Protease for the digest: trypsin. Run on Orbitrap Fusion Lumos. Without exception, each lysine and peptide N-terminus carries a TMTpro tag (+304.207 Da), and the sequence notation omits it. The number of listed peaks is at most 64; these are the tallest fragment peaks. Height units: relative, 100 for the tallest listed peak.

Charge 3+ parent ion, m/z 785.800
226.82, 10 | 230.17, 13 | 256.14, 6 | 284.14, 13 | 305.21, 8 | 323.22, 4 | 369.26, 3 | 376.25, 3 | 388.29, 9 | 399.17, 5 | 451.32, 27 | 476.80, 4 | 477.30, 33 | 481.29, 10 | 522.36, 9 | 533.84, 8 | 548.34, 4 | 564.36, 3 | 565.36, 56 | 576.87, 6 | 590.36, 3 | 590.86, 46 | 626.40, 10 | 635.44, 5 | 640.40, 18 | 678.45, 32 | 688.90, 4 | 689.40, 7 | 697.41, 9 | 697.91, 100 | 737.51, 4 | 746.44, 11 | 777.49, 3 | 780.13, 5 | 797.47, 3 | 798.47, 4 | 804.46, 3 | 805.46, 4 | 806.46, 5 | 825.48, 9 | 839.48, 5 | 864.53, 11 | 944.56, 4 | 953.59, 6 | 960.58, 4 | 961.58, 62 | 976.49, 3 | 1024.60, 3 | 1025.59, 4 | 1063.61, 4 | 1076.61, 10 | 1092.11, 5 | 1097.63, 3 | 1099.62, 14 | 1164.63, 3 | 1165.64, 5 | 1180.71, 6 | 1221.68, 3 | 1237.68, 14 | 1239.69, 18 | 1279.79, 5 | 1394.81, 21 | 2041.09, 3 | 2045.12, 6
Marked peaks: 256.14 (int PW-CO), 284.14 (int PW), 305.21 (cleaved tag), 369.26 (b1++), 399.17 (int DPW), 451.32 (y1+), 477.30 (b3++), 481.29 (y5++), 533.84 (b4++), 548.34 (y2-NH3+), 565.36 (y2+), 590.86 (b5++), 640.40 (b6++), 678.45 (y3+), 688.90 (b7-H2O++), 689.40 (b7-NH3++), 697.91 (b7++), 737.51 (b1+), 746.44 (b8++), 780.13 (precursor-NH3+++), 839.48 (b9++), 864.53 (y4+), 944.56 (y5-NH3+), 953.59 (b3+), 961.58 (y5+), 1076.61 (y6+), 1180.71 (b5+), 1279.79 (b6+), 1394.81 (b7+)
Peptide: KTDLNVDPWINK (confident, 99%)
Chemical formula: C89[13C]21H178N20[15N]6O29; Bond coverage: 10 of 11; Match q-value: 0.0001; Precursor neutral mass: 2354.378 Da; Stretches of unproven order: T2-D3